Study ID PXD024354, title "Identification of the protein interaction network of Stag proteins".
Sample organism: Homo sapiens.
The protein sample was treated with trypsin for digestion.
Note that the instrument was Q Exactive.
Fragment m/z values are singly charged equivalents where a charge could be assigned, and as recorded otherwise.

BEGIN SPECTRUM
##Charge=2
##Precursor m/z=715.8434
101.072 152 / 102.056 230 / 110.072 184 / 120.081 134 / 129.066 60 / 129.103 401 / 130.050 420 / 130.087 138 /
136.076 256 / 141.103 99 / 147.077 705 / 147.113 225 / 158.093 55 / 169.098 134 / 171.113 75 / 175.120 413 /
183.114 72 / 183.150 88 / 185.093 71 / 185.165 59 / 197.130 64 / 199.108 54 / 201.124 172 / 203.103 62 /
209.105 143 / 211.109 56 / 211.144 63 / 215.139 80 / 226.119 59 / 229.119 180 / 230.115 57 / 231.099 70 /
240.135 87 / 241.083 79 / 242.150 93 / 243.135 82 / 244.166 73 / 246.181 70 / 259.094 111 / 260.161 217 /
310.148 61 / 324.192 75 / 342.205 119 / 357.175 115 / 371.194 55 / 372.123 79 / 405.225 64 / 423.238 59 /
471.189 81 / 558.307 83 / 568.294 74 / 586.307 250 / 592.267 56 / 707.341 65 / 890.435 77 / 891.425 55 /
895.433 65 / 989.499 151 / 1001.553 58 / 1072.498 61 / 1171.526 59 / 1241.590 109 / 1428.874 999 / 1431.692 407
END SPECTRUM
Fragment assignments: 147.077: y(1), 260.161: y(2), 209.105: b(2), 310.148: b(3), 423.238: b(4), 586.307: b(5), 1171.526: b(10), 129.066: y(1)-H2O, 130.050: y(1)-NH3, 242.150: y(2)-H2O, 243.135: y(2)-NH3, 371.194: y(3)-H2O, 405.225: b(4)-H2O, 568.294: b(5)-H2O, 895.433: b(8)-H2O, 558.307: a(5), 707.341: prec-NH3 2+, 101.072: imm Q, 102.056: imm E, 110.072: imm H, 136.076: imm Y
Suggested sequence: HATIYPTEEELQ (0.99)
Modified residues: none; Molecular formula: C63H95N15O23; Precursor mass error: -0.2 ppm; Cleavages seen: 6 of 11; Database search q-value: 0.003; From protein: Zinc finger RNA-binding protein (ZFR, Q96KR1); Organism: Homo sapiens; Observed mass: 1429.672 Da